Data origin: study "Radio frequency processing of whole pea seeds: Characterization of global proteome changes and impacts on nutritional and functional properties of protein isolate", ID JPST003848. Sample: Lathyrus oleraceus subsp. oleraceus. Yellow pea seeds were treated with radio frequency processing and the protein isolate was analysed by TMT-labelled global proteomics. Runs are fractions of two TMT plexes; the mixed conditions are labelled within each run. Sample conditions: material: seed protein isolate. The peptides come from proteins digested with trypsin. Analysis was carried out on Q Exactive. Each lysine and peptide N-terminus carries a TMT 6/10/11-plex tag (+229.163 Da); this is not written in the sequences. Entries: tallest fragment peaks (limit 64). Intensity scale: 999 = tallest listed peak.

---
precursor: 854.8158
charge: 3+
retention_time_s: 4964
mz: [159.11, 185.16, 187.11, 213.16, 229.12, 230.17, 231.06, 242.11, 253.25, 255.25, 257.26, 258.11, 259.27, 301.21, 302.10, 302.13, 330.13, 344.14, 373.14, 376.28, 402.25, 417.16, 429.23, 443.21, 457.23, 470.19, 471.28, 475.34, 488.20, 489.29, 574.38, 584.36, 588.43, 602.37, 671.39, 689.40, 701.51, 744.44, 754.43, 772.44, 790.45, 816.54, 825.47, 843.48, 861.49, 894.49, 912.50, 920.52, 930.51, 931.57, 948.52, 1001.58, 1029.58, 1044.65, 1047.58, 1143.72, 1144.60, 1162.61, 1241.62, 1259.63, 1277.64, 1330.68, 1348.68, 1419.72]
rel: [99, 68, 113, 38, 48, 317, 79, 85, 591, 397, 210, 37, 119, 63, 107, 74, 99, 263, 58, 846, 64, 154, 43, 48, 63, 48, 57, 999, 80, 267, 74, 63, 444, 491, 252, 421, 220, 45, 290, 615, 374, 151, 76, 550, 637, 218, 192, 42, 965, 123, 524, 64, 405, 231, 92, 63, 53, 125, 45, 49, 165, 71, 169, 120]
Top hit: ATSLSTASVDDAAVIDDLIVK
Match probability: 99%
Monoisotopic mass: 2561.4206 Da
Precursor error: +2.0 ppm
Backbone bonds with an ion: 20 of 20
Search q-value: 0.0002
Protein match: E1 ubiquitin-activating enzyme (KIW84_021777, A0A9D4YDA1)
Location: 870-890
Species: Pisum sativum
Observed mass: 2561.426 Da
Assignments: 376.28 y1, 475.34 y2, 588.43 y3, 701.51 y4, 816.54 y5, 931.57 y6, 1044.65 y7, 1143.72 y8, 301.21 b1, 402.25 b2, 489.29 b3, 602.37 b4, 689.40 b5, 790.45 b6, 861.49 b7, 948.52 b8, 1047.58 b9, 1162.61 b10, 1277.64 b11, 1348.68 b12, 1419.72 b13, 471.28 b3-H2O, 584.36 b4-H2O, 671.39 b5-H2O, 772.44 b6-H2O, 843.48 b7-H2O, 930.51 b8-H2O, 1029.58 b9-H2O, 1144.60 b10-H2O, 1259.63 b11-H2O, 1330.68 b12-H2O, 574.38 a4, 920.52 a8, 159.11 int SV-CO, 185.16 int VI-CO, 187.11 int SV, 213.16 int VI, 229.12 int ID, 231.06 int DD, 258.11 int DAA, 302.10 int DDA, 302.13 int SVD, 330.13 int VDD, 344.14 int IDD, 373.14 int DDAA, 417.16 int SVDD, 443.21 int VIDD, 457.23 int IDDL, 230.17 intact tag